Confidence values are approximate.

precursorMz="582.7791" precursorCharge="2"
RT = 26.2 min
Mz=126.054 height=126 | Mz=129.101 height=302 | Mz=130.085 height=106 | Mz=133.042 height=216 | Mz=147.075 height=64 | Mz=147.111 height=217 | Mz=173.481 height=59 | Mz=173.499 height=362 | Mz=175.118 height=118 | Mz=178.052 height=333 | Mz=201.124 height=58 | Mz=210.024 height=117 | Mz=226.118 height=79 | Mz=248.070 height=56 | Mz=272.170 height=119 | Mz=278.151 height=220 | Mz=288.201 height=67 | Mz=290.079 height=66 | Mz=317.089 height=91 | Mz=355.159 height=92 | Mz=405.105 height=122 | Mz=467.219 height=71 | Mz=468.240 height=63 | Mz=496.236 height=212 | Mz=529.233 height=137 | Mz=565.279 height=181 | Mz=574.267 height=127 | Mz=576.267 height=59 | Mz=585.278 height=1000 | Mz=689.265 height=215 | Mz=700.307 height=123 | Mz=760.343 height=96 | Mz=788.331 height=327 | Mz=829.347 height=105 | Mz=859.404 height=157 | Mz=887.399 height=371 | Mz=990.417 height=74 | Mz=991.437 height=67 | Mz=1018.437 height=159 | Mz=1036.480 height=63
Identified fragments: 147.111 [y1], 278.151 [y2], 529.233 [b4], 689.265 [b5], 788.331 [b6], 887.399 [b7], 1018.437 [b8], 129.101 [y1-H2O], 130.085 [y1-NH3], 859.404 [a7], 574.267 [parent-NH3++], 405.105 [internal-EDC(+57.02)], 133.042 [immonium C(cam)]
Best match: RQEDC(+57.02)VVMK
Match confidence: very strong, 99%
Modified residues: carbamidomethylation on C5 | Elemental formula: C46H81N15O16S2 | Source protein: Macrophage mannose receptor 1 (Mrc1, Q61830) | Residues: 459-467 | Species: Mus musculus

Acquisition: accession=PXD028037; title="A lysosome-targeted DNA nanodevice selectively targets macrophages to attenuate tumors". The sample was sourced from Mus musculus. The proteins had been digested by trypsin. Acquired on Orbitrap Fusion Lumos with HCD.